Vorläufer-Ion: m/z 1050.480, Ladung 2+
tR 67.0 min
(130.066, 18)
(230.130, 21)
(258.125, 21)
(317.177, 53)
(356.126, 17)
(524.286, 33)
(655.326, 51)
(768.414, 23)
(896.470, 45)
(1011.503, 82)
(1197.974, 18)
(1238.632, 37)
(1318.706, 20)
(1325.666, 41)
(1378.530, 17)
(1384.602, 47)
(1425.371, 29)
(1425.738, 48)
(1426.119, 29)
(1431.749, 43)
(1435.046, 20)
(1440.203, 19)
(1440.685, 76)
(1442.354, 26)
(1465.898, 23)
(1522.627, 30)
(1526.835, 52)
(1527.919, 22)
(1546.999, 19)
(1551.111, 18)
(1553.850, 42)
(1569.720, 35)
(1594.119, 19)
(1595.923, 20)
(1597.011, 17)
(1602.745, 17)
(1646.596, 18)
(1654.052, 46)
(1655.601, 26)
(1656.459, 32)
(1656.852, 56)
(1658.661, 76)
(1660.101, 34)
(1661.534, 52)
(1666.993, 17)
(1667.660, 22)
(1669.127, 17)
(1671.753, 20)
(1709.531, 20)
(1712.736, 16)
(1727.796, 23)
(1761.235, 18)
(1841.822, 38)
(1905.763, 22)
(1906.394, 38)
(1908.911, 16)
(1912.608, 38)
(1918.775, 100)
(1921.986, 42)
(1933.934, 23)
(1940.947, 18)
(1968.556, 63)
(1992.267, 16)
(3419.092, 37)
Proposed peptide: WADGTEDSNIDQLMSRVY (near certain, 99%)
PTMs: none | Elemental formula: C89H134N24O33S | Share of listed intensity explained: 23% | Backbone bonds with an ion: 11 of 17 | Source protein: Neuropeptide-Like Protein (nlp-49, Q95YA3) | Protein positions: 17-34 | Species: Caenorhabditis elegans | Measured neutral mass: 2098.945 Da
Marked peaks: y4 = 524.29; y5 = 655.33; y6 = 768.41; y7 = 896.47; y8 = 1011.50; y10 = 1238.63; y11 = 1325.67; y12 = 1440.69; y13 = 1569.72; y15 = 1727.80; b2 = 258.13; a2 = 230.13

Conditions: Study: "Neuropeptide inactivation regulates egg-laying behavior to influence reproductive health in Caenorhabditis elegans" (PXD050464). Species: Caenorhabditis elegans. The study uses mass spectrometry-based peptidomics of whole C. elegans to screen for neuropeptidases and profile their in vivo specificity against endogenous neuropeptides. NEP-2, a neprilysin ortholog, was identified as regulating specific neuropeptides, including those of the egg-laying circuit. The sample: material: whole worms (adult hermaphrodites); time: day 2 adult; extract: acidified methanol, hexane delipidated, size-exclusion >700 Da, C18 desalted (endogenous peptides). Enzyme field: none; sample not digested. The instrument was Q Exactive.